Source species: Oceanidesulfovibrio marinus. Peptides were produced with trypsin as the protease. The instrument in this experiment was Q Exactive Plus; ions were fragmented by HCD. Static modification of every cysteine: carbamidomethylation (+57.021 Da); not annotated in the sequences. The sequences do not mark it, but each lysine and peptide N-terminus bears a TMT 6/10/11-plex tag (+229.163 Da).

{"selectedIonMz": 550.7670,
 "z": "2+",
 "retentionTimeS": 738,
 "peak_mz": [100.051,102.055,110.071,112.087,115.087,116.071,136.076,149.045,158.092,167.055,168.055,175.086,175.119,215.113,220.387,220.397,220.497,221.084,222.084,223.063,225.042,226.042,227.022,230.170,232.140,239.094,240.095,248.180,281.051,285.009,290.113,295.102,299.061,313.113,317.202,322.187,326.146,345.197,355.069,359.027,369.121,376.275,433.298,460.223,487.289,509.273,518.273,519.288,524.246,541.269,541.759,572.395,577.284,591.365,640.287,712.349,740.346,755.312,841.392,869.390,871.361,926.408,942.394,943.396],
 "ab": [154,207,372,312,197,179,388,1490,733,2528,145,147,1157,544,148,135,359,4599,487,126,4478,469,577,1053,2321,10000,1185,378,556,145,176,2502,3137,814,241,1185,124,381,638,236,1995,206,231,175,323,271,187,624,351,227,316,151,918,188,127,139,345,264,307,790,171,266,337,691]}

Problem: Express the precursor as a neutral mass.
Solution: Multiplying (m/z − 1.00728) by 2 gives a neutral mass of 1099.519 Da.

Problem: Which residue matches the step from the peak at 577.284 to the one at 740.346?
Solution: They sit 163.062 apart, and that matches tyrosine (Y) (residue mass 163.063).

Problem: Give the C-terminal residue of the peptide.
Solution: Residue: arginine (R).

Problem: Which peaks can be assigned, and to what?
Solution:
- 102.055: E immonium
- 112.087: R-17 immonium
- 136.076: Y immonium
- 158.092: y1-17
- 175.119: y1
- 215.113: y2-17
- 230.170: cleaved tag
- 232.140: y2
- 317.202: b1
- 524.246: y4
- 541.759: prec-18^2+
- 577.284: b3
- 712.349: a4
- 740.346: b4
- 841.392: a5
- 869.390: b5
- 926.408: b6

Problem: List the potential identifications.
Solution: SMEYEGR (prob. 0.95)

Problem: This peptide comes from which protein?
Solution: ABC transporter substrate-binding protein (DQK91_02325, A0A6P1ZQC5), residues 119 to 125.

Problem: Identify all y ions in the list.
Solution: y1, y2 and y4.